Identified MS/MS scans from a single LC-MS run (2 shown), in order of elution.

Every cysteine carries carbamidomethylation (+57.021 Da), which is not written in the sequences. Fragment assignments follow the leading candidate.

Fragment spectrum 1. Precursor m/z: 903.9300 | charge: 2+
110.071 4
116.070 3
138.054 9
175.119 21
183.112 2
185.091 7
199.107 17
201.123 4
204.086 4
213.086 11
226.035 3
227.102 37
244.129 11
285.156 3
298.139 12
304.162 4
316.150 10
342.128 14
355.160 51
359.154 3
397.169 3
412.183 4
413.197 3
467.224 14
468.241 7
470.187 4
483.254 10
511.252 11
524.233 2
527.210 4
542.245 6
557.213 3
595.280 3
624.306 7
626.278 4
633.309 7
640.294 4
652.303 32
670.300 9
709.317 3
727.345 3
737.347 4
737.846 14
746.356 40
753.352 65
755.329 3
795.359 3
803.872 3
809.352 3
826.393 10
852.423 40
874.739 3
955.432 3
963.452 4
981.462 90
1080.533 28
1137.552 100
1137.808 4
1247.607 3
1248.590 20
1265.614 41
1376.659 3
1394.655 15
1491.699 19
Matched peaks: y10 1137.552 | y8 981.462 | y6 753.352 | PEQ internal 355.160 | y11 1265.614 | y7 852.423 | y13^2 746.356 | PE internal 227.102 | y5 652.303 | y9 1080.533 | y1 175.119 | y11-NH3 1248.590 | y13 1491.699 | PE-CO internal 199.107 | y12 1394.655 | y3 467.224 | DPE internal 342.128 | y13-NH3^2 737.846 | b3-H2O 298.139 | PEQGV internal 511.252 | DP internal 213.086 | b8 826.393 | b3 316.150 | b6 670.300 | y11-H2O^2 624.306 | DP-CO internal 185.091 | y11^2 633.309 | b5 542.245 | y13-H2O^2 737.347 | PEQG internal 412.183 | DPEQ internal 470.187 | PEQGVE internal 640.294 | y2 304.162 | y8-H2O 963.452 | b2 201.123 | y14-NH3^2 795.359 | y4 595.280 | b9 955.432 | y11-H2O 1247.607 | y14^2 803.872 | QGV internal 285.156 | b7-H2O 709.317 | b2-H2O 183.112 | b5-H2O 524.233
Sequence: LSDPEQGVEVTGQYER
Probability correct: 0.99

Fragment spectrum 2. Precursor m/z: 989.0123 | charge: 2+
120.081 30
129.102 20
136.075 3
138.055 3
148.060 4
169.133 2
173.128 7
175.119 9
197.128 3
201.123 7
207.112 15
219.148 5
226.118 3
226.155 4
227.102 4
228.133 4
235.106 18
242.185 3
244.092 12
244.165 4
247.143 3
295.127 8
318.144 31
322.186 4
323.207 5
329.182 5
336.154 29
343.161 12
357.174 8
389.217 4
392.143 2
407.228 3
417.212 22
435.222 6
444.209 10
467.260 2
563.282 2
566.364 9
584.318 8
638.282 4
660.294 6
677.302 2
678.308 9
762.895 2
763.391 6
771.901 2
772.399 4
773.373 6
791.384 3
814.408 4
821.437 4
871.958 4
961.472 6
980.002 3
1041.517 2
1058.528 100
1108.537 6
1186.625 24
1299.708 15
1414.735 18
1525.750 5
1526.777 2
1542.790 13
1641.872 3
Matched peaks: y8 1058.528 | b3-H2O 318.144 | immonium F 120.081 | b3 336.154 | y9 1186.625 | b4-H2O 417.212 | y11 1414.735 | b2 235.106 | a2 207.112 | y10 1299.708 | y12 1542.790 | QD internal 244.092 | VQD internal 343.161 | TVQD internal 444.209 | y1 175.119 | b6 678.308 | QDL internal 357.174 | y4 584.318 | TV internal 201.123 | TV-CO internal 173.128 | y7 961.472 | b6-H2O 660.294 | b4 435.222 | y12-NH3^2 763.391 | TVQ internal 329.182 | VF-CO internal 219.148 | y14^2 871.958 | y12^2 13C 772.399 | y13^2 821.437 | VQ internal 228.133 | y2 322.186 | y6 814.408 | PFTEY internal 638.282 | KP internal 226.155 | prec-H2O^2 980.002 | LK internal 242.185 | y13 1641.872 | a4 407.228 | immonium Y 136.075 | VF internal 247.143 | b7 791.384 | y12^2 771.901 | y12-H2O^2 762.895 | b5 563.282
Sequence: SFTVQDLKPFTEYVFR
Probability correct: 0.99

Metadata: The sample was taken from Homo sapiens. Urine ultrafiltration separating proteins (retentate, digested) from endogenous peptides (filtrate); each fractionated into pooled fractions (3-5, 6, 7-9); LC-MS/MS on Q Exactive, duplicate injections. The sample: material: urine; clinical group: healthy; extract: protein fraction (ultrafiltration retentate, digested); fraction: fraction 6; method: LC-MS/MS, Q Exactive. Fragmentation type: HCD.